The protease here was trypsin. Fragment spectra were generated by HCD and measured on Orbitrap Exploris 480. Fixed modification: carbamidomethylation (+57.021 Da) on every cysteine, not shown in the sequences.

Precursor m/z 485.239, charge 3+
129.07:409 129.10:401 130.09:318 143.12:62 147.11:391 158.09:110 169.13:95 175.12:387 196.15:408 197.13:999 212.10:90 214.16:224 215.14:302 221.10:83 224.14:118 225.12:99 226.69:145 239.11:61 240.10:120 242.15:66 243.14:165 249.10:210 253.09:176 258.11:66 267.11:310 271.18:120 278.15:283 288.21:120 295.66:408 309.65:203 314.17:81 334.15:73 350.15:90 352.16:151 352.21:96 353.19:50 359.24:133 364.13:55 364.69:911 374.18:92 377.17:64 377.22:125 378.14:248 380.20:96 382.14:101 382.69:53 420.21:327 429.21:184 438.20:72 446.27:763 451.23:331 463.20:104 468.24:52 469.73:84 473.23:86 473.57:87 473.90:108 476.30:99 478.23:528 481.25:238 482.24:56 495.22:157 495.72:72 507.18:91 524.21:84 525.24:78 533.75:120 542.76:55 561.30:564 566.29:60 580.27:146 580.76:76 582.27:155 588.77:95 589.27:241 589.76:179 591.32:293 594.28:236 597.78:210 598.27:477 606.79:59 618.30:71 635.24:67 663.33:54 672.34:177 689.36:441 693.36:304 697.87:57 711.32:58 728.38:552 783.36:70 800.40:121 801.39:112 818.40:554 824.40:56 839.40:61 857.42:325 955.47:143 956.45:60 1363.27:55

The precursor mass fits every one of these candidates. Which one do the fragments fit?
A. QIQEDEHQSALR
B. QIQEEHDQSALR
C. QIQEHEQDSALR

C, which is QIQEHEQDSALR. b and y ions matched: 10 for A, 11 for B and 13 for C.

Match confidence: 99%
Annotation: y_1-NH3+ at 158.09, y_1+ at 175.12, a_2+ at 214.16, b_2-H2O+ at 224.14, b_2-NH3+ at 225.12, b_2+ at 242.15, y_2-NH3+ at 271.18, y_2+ at 288.21, b_5-H2O++ at 309.65, b_3-NH3+ at 353.19, y_3+ at 359.24, b_6-H2O++ at 374.18, b_7-H2O++ at 438.20, y_4+ at 446.27, y_8++ at 478.23, b_4-H2O+ at 481.25, b_8-H2O++ at 495.72, int QEHE at 524.21, y_9-H2O++ at 533.75, y_9++ at 542.76, y_5+ at 561.30, y_10-H2O++ at 597.78, y_10-NH3++ at 598.27, y_10++ at 606.79, b_5-H2O+ at 618.30, y_11++ at 663.33, y_6-NH3+ at 672.34, y_6+ at 689.36, y_7-H2O+ at 800.40, y_7-NH3+ at 801.39, y_7+ at 818.40, y_8+ at 955.47
Likely also present: IEHDVVMK [z=2] - y_1+ at 147.11, b_2+ at 243.14, y_2+ at 278.15, y_3+ at 377.22, b_3+ at 380.20, y_4+ at 476.30, b_4+ at 495.22, y_5+ at 591.32, b_6+ at 693.36, y_6+ at 728.38, b_7+ at 824.40, y_7+ at 857.42